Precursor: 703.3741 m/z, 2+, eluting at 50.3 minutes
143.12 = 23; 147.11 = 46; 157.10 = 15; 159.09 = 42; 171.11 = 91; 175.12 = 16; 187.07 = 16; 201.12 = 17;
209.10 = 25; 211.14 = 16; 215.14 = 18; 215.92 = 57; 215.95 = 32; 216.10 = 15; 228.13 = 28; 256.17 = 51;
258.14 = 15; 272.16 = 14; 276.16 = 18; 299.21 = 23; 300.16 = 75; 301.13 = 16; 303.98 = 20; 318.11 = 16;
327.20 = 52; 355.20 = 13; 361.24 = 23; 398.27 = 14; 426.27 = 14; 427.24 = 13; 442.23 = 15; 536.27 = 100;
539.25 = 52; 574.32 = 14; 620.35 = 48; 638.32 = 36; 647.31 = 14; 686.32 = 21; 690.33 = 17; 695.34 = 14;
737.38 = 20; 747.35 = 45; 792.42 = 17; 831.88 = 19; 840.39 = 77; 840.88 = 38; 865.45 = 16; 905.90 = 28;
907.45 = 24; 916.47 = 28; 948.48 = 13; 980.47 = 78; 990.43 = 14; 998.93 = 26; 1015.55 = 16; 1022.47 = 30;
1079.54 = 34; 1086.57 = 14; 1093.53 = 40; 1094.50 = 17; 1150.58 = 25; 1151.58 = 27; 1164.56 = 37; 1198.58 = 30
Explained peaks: 147.11 is y1; 157.10 is b2; 228.13 is int GVA; 256.17 is b3; 299.21 is a4; 327.20 is b4; 398.27 is a5; 426.27 is b5; 442.23 is int VDQV; 539.25 is y5; 574.32 is y6-CH4SO; 638.32 is y6; 737.38 is y7; 865.45 is y8; 916.47 is y9-CH4SO; 980.47 is y9; 1015.55 is y10-CH4SO; 1079.54 is y10; 1086.57 is y11-CH4SO; 1150.58 is y11; 1151.58 is y11 isotope
Candidate sequences:
1. VGVAVDQVVGM(+15.99)STK - 99%
Modifications: oxidation on M11 | Formula: C59H104N16O21S | Monoisotopic mass: 1404.7283 Da | Share of listed intensity explained: 33% | Bonds covered: 9 of 13 | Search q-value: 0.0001 | Species: Bos taurus | Measured neutral mass: 1404.734 Da | Order taken from the database: V1-G2, G10-T13

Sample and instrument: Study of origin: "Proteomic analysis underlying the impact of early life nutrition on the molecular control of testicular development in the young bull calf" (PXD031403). This one is from Bos taurus. Holstein bull calves were fed a high or moderate plane of nutrition for the first 12 weeks of life. Testes parenchyma proteomes were compared to see how early life nutrition affects testicular development. Sample details: material: testes parenchyma. The digesting enzyme was trypsin. The spectra come from Q Exactive, and fragmentation was by HCD.